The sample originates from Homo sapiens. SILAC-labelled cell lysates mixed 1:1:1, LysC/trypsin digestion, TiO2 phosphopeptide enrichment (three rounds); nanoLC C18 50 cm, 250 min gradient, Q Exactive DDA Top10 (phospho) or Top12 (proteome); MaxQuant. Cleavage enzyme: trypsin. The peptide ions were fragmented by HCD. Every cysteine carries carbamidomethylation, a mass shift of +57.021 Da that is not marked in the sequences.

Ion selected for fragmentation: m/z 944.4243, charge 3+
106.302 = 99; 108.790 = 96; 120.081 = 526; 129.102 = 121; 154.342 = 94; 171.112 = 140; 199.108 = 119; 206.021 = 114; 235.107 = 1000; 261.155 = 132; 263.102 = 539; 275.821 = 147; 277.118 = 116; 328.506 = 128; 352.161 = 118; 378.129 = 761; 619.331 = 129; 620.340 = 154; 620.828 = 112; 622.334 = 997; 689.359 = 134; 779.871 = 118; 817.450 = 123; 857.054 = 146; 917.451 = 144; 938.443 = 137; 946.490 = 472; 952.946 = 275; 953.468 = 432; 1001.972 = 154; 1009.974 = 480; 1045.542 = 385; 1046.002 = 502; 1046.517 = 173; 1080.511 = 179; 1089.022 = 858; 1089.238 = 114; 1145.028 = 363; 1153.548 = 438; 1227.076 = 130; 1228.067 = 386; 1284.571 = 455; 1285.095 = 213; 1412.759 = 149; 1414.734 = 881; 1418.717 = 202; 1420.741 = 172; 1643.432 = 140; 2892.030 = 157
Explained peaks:
- 261.155: y2
- 779.871: y12++
- 917.451: y14++
- 1009.974: y16++
- 1089.022: y18++
- 1153.548: y19++
- 1227.076: y20++
- 1284.571: y21++
- 263.102: b2
- 378.129: b3
- 129.102: y1-H2O
- 1080.511: y18-NH3++
- 1145.028: y19-NH3++
- 235.107: a2
- 277.118: internal FE
- 120.081: imm F
Peptide candidates:
#1 DFDFESANAQFNKEEIDREFHNK via the M+1 peak, highly likely
Chemical formula: C124H176N34O43
Calculated monoisotopic mass: 2829.2631 Da
Matched intensity: 45%
Bonds covered: 8 of 22
Source protein: Protein LSM14 homolog A (LSM14A, Q8ND56)
Position in protein: 295-317
Taxon: Homo sapiens
Stretches of unproven order: D1-F2, S6-A7, N8-A9, Q10-F11, N12-H21, N22-K23